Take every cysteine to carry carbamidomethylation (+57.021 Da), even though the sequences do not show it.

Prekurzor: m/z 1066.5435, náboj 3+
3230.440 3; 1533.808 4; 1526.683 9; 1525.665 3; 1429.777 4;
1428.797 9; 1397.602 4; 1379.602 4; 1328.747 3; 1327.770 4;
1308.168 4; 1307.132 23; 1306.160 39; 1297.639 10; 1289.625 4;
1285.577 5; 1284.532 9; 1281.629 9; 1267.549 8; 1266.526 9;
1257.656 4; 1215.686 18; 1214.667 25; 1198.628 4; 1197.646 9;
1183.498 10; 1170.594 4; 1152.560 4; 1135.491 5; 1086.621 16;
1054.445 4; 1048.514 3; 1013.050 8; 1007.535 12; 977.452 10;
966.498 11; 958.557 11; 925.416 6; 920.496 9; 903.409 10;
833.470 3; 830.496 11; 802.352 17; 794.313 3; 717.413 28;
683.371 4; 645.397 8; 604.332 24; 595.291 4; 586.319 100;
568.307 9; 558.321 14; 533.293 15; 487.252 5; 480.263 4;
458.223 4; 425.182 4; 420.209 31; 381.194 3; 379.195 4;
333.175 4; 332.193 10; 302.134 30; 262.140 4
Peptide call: KSEAAVPPWVDTNDEETIQQQILALSADK selected as M+1
Certainty: 90%
PTMs: none | Elemental formula: C139H222N36O50 | Calculated monoisotopic mass: 3195.5936 Da | Intensity explained: 58% | Neutral mass: 3196.609 Da (M+1 peak) | Stretches of unproven order: K1-A5, P8-W9, V10-T12, N13-E16, D28-K29
Interpreted peaks:
262.14 y2
333.18 y3
381.19 PPW internal
420.21 y4
480.26 VPPW internal
487.25 b5
533.29 y5
558.32 a6
568.31 b6-18
586.32 b6
595.29 PPWVD internal
604.33 y6
683.37 b7
717.41 y7
830.50 y8
958.56 y9
966.50 b9
1086.62 y10
1197.65 y11-17
1214.67 y11
1281.63 b12
1297.64 y23-17^2
1306.16 y23^2
1327.77 y12
1428.80 y13

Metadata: Material from Homo sapiens was analysed. Sample details: run type: fraction series; strain: Hep3B; material: cells; health: hepatocellular carcinoma; method: Q Exactive, data-dependent LC-MS/MS; fraction: fraction 6. Fragmentation method: HCD.